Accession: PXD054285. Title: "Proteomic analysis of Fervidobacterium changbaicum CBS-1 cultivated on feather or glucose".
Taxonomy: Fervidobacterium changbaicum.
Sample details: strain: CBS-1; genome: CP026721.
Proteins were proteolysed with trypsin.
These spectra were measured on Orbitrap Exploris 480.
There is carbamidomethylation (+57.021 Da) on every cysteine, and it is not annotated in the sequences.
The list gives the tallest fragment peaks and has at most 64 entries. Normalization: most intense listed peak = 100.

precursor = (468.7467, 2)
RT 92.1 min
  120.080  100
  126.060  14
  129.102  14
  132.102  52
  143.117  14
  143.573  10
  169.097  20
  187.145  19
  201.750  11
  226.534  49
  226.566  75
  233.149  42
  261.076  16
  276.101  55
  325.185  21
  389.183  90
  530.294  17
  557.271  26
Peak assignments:
132.102	y1
233.149	y2
276.101	b2
389.183	b3
557.271	b5
530.294	y5-H2O
325.185	b3-CH4SO
169.097	internal PA
120.080	immonium F
Peptide call: M(+15.99)QLPAFTL [0.99]
Modifications: oxidation on M1
Error: +0.2 ppm
Intensity explained: 66%
Bonds covered: 5 of 7
Species: Fervidobacterium changbaicum
Specificity: one end was not made by the enzyme